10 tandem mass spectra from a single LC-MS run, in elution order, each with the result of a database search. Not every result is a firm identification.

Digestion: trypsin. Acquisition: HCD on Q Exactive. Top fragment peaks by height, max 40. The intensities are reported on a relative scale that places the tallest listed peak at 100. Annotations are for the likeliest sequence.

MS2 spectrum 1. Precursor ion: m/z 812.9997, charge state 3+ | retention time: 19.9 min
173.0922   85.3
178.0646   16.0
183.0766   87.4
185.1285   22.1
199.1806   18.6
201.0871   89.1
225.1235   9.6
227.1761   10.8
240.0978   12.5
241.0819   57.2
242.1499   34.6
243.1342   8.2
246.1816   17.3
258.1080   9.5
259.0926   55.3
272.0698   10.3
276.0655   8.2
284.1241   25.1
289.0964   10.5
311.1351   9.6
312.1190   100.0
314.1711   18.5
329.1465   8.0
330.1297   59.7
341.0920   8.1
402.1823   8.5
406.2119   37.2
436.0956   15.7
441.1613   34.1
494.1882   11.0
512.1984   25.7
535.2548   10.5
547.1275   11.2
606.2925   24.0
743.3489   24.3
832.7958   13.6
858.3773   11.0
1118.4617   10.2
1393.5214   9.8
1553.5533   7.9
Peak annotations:
173.0922,a2
183.0766,b2-H2O
185.1285,internal AL
199.1806,internal LL-CO
201.0871,b2
227.1761,internal LL
241.0819,internal EQ[+0.9840]-H2O
242.1499,internal LQ
246.1816,y2
259.0926,internal EQ[+0.9840]
276.0655,internal C[+57.0215]D
289.0964,internal QC[+57.0215]
312.1190,b3-H2O
314.1711,internal Q[+0.9840]AL
330.1297,b3
402.1823,internal LQC[+57.0215]
406.2119,y3
436.0956,internal C[+57.0215]C[+57.0215]D
441.1613,b4-H2O
512.1984,b5-H2O
535.2548,y4
606.2925,y5
743.3489,y6
832.7958,y13-NH3^2+
858.3773,y7
1118.4617,y9
1393.5214,y11
1553.5533,y12
Shortlist: {"EAEQ[+0.9840]ALLQC[+57.0215]C[+57.0215]DMEDHAEC[+57.0215]VK": 0.98}
Theoretical neutral mass: 2435.9702 Da; Mass error: +2.9 ppm; Bond coverage: 11 of 19; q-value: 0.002

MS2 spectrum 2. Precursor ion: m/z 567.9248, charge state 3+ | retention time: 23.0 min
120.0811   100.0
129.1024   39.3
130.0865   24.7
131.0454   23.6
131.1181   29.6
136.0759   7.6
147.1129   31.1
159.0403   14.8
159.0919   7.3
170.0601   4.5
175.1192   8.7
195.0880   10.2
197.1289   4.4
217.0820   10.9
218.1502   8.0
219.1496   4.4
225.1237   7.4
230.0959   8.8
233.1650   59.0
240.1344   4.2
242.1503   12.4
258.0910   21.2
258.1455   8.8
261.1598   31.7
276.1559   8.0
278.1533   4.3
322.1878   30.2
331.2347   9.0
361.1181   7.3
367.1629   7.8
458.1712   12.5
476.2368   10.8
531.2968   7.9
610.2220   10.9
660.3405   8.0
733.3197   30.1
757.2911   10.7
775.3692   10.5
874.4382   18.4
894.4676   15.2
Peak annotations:
120.0811,immonium F
129.1024,y1-H2O
130.0865,y1-NH3
131.0454,a1
147.1129,y1
159.0403,b1
195.0880,internal GH
230.0959,internal PC[+57.0215]-CO
258.0910,internal PC[+57.0215]
258.1455,y2-H2O
276.1559,y2
361.1181,internal C[+57.0215]AE
367.1629,y6^2+
458.1712,internal PC[+57.0215]AE
476.2368,y4
610.2220,b5
733.3197,y6
757.2911,b6
Shortlist: {"[+43.0058]-DEQGHFVLPC[+57.0215]AEEK": 0.90}
Theoretical neutral mass: 1700.7464 Da; Mass error: +3.6 ppm; Bond coverage: 7 of 13; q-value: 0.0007

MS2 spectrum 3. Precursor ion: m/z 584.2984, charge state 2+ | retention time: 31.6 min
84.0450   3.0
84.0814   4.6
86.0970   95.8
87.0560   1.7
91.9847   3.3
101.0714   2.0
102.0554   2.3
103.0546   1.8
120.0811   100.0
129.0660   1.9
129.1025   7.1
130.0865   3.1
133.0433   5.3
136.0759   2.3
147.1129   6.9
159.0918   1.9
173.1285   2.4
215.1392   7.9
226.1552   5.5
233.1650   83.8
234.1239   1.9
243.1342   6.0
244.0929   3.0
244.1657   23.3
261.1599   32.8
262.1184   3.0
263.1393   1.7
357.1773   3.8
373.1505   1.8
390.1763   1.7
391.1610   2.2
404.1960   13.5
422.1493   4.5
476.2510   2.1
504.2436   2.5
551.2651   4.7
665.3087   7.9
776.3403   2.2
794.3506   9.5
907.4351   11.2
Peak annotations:
84.0814,immonium K-NH3
86.0970,immonium L/I
87.0560,immonium N
120.0811,immonium F
129.1025,y1-H2O
130.0865,y1-NH3
133.0433,immonium C(cam)
147.1129,y1
215.1392,internal LQ[+0.9840]-CO
226.1552,y2-H2O
233.1650,a2
234.1239,internal NF-CO
243.1342,internal LQ[+0.9840]
244.0929,internal Q[+0.9840]N
244.1657,y2
261.1599,b2
262.1184,internal NF
357.1773,internal LQ[+0.9840]N
391.1610,internal Q[+0.9840]NF
404.1960,y3
422.1493,internal NFC[+57.0215]
504.2436,internal FLQ[+0.9840]N
551.2651,y4
665.3087,y5
794.3506,y6
907.4351,y7
Shortlist: {"LFLQ[+0.9840]NFC[+57.0215]PK": 0.98}
Theoretical neutral mass: 1166.5794 Da; Mass error: +2.4 ppm; Bond coverage: 7 of 8; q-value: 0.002

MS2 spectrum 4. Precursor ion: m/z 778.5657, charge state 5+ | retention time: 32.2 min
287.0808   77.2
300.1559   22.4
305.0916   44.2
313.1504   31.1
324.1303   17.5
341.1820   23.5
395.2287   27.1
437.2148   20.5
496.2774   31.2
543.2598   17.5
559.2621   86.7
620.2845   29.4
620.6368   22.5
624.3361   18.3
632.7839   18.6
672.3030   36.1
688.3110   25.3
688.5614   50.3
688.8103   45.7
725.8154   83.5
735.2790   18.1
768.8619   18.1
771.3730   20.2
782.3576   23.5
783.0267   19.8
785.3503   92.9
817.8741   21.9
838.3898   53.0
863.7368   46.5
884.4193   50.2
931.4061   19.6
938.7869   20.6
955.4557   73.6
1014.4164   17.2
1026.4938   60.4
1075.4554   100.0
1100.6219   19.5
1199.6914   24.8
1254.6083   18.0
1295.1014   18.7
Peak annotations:
287.0808,b3-H2O
300.1559,internal VEA
305.0916,b3
324.1303,internal HAD
341.1820,internal KPD
395.2287,y3
437.2148,internal DIHA
496.2774,y4
735.2790,b7
785.3503,y6
863.7368,y23^3+
884.4193,y7
938.7869,y25^3+
955.4557,y8
1026.4938,y9
1075.4554,b10
1254.6083,y11
1295.1014,y23^2+
Shortlist: {"GSC[+57.0215]VEAMKPDPKPDGLSEHYDIHADIAAVC[+57.0215]Q[+0.9840]TFTK": 0.90}
Theoretical neutral mass: 3887.7805 Da; Mass error: +3.0 ppm; Bond coverage: 11 of 34; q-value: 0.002

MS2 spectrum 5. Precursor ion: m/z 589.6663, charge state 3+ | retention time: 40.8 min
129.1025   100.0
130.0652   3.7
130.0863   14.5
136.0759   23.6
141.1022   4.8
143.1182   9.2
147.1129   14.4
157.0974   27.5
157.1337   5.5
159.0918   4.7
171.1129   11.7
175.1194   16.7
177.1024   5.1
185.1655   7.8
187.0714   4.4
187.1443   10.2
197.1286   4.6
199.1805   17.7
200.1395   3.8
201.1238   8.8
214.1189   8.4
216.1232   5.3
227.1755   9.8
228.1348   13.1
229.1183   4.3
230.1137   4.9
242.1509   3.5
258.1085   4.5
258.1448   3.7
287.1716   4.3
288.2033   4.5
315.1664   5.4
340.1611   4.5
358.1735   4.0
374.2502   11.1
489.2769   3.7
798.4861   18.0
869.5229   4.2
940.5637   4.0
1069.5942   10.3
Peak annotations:
129.1025,a1
143.1182,internal GL-CO
157.0974,b1
171.1129,internal GL
175.1194,y1
200.1395,internal KA
214.1189,b2
228.1348,internal VQ
230.1137,internal QE-CO
258.1085,internal QE
258.1448,internal SGL
315.1664,internal DKA
340.1611,b4-H2O
358.1735,b4
374.2502,y3
489.2769,y4
798.4861,y7
869.5229,y8
940.5637,y9
1069.5942,y10
Shortlist: {"[+43.0058]-IGSGLVQEAAPLVDKAR": 0.85}
Theoretical neutral mass: 1765.9686 Da; Mass error: +4.8 ppm; Bond coverage: 10 of 16; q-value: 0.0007

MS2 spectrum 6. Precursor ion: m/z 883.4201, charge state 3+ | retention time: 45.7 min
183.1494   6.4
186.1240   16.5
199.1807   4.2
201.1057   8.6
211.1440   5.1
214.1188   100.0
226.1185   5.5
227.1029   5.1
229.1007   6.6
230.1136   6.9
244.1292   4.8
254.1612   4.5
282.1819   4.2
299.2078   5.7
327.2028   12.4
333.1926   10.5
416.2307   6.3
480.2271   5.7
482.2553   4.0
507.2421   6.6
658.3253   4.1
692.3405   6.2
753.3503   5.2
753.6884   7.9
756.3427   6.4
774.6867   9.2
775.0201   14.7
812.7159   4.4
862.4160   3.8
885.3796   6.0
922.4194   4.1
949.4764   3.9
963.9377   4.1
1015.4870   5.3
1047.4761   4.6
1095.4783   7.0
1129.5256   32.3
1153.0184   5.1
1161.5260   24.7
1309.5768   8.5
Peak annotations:
183.1494,internal LP-CO
186.1240,a2
201.1057,internal PM-CO
211.1440,internal LP
214.1188,b2
227.1029,internal PE
229.1007,internal PM
244.1292,internal DK
254.1612,internal PR
299.2078,a3
327.2028,b3
333.1926,y2
416.2307,y3-CH4SO
480.2271,y3
482.2553,internal PMPR
507.2421,y7^2+
692.3405,y5-CH4SO
756.3427,y5
774.6867,y18^3+
775.0201,y18^3+ isotope
885.3796,y6
949.4764,y7-CH4SO
1047.4761,y16^2+
1129.5256,y18-CH4SO^2+
1153.0184,y18-NH3^2+
1161.5260,y18^2+
Shortlist: {"[+43.0058]-GLLPMPRPEEEEVDKEFEM[+15.9949]WK": 0.40}

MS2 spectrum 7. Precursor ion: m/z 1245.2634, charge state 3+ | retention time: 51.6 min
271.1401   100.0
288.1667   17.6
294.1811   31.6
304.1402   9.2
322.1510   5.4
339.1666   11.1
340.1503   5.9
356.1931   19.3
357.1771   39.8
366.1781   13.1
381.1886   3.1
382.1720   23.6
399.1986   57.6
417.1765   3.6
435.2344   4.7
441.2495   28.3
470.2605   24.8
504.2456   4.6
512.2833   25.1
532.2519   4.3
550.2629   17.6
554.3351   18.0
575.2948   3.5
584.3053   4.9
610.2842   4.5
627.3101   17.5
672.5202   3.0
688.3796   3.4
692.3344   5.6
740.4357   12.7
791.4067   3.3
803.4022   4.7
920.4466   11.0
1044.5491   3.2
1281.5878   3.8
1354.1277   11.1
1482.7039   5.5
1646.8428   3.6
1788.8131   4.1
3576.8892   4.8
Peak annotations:
271.1401,b2
294.1811,y2
304.1402,internal PSH-H2O
322.1510,internal PSH
357.1771,internal QLD
366.1781,internal HLD
381.1886,b3-H2O
382.1720,b3-NH3
399.1986,b3
417.1765,internal DFPG
435.2344,internal PSHL
441.2495,y3
470.2605,internal IQLD
504.2456,internal QLDF
512.2833,b4
550.2629,internal PSHLD
554.3351,y4
575.2948,internal PGVPSH
610.2842,b5-NH3
627.3101,b5
740.4357,y6
1354.1277,y24^2+
Shortlist: {"[+43.0058]-NIQLDFPGVPSHLDAAVEC[+57.0215]PKGEC[+57.0215]NSDSVLFFK": 0.35}

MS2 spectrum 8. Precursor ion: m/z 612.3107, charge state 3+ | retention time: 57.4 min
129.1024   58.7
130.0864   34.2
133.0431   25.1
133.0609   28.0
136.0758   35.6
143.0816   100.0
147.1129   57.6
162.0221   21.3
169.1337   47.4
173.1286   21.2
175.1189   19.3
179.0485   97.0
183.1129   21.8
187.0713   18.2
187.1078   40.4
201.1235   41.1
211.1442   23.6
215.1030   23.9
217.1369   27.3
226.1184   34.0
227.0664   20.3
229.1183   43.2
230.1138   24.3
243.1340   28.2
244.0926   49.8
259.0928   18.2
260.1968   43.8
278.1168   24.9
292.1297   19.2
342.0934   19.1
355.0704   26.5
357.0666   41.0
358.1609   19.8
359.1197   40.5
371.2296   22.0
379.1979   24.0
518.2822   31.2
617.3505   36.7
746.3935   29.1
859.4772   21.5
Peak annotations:
129.1024,y1-H2O
130.0864,y1-NH3
143.0816,b1
147.1129,y1
260.1968,y2
292.1297,internal SGF
358.1609,internal EVE
359.1197,internal DQD
371.2296,y3-H2O
518.2822,y4
617.3505,y5
746.3935,y6
859.4772,y7
Shortlist: {"[+43.0058]-VIDQDASGFIEVEELK": 0.40}

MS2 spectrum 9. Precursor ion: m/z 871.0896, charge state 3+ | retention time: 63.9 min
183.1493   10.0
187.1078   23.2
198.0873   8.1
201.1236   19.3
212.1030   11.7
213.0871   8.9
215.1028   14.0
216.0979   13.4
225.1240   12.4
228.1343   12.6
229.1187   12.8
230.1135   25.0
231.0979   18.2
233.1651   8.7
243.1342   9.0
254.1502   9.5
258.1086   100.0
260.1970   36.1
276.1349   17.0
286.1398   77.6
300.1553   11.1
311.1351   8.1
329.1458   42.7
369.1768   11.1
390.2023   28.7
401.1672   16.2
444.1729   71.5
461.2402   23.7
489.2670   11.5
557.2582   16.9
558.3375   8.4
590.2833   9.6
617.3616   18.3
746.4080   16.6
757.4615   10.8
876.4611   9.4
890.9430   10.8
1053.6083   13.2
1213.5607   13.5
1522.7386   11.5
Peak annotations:
198.0873,internal QS-H2O
201.1236,internal DL-CO
213.0871,internal ET-H2O
216.0979,internal QS
229.1187,internal DL
230.1135,a2
231.0979,internal ET
258.1086,b2
260.1970,y2
276.1349,internal FQ
286.1398,internal VAD
300.1553,internal ADL
311.1351,b3-H2O
329.1458,b3
444.1729,b4
489.2670,y4
557.2582,b5
617.3616,y5
746.4080,y6
1522.7386,y13
Shortlist: {"[+43.0058]-DVADLFQSAVC[+57.0215]SSETLVEKNDLK": 0.40}

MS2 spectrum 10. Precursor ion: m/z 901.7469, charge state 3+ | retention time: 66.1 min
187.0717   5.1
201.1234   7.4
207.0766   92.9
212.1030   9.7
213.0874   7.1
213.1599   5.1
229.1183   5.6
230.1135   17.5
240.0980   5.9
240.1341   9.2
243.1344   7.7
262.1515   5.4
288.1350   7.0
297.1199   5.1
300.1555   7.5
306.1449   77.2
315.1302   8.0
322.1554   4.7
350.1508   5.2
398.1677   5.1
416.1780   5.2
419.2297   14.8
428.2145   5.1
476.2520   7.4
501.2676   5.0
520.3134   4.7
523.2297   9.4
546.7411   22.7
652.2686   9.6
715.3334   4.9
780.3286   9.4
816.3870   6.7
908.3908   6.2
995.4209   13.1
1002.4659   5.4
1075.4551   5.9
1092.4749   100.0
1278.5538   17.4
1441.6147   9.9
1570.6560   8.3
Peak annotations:
187.0717,internal GE
207.0766,b1
212.1030,internal QT-H2O
213.1599,internal VL
230.1135,internal QT
243.1344,internal IE
262.1515,y2
288.1350,b2-H2O
297.1199,internal GEQ-H2O
300.1555,internal LGE
306.1449,b2
315.1302,internal GEQ
322.1554,internal YW-CO
350.1508,internal YW
416.1780,internal GEQT
419.2297,b3
428.2145,internal LGEQ
476.2520,b4
523.2297,y4
546.7411,y9^2+
652.2686,y5
780.3286,y6
816.3870,b7-H2O
908.3908,y7
995.4209,y8
1002.4659,b8-H2O
1075.4551,y9-NH3
1092.4749,y9
1278.5538,y10
1441.6147,y11
1570.6560,y12
Shortlist: {"[+43.0058]-YVLGEQTWIEYWPSQQEC[+57.0215]TSR": 0.90}
Theoretical neutral mass: 2702.2071 Da; Mass error: +4.3 ppm; Bond coverage: 14 of 20; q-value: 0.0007